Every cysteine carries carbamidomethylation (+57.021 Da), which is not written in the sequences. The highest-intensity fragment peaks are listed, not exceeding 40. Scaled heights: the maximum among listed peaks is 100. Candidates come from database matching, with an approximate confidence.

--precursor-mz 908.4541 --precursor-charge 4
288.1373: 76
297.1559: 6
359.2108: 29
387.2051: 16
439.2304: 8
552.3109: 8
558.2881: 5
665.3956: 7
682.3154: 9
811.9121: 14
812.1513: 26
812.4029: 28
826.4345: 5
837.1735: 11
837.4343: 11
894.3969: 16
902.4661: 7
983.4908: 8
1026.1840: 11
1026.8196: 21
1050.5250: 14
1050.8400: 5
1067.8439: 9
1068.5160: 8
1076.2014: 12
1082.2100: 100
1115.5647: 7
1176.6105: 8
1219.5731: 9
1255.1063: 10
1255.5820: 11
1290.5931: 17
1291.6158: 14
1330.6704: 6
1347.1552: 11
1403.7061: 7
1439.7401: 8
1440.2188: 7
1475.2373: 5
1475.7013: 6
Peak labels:
y33+++: 1082.2100
b3+: 288.1373
a4+: 359.2108
y25++: 1290.5931
y7+: 894.3969
b4+: 387.2051
y26++: 1347.1552
y31+++: 1026.1840
y24++: 1255.1063
y23++: 1219.5731
y5+: 682.3154
y29+++: 983.4908
PAGAAA internal: 439.2304
y27++: 1403.7061
PAGA internal: 297.1559
b32++: 1475.2373
Likeliest peptide: VGMVPAGAAALIAAGHTVLIETNAGVGSGIPDSEYQR with a potassium ion in place of a proton (+37.956 Da) (unlocalised) (confidence 40%); else none of these (confidence 60%)
Observed mass: 3629.787 Da

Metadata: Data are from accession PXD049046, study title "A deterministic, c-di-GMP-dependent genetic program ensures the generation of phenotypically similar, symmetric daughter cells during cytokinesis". Organism of origin: Myxococcus xanthus. Proteolytic enzyme: trypsin. The instrument in this experiment was Orbitrap Exploris 480; ions were fragmented by HCD.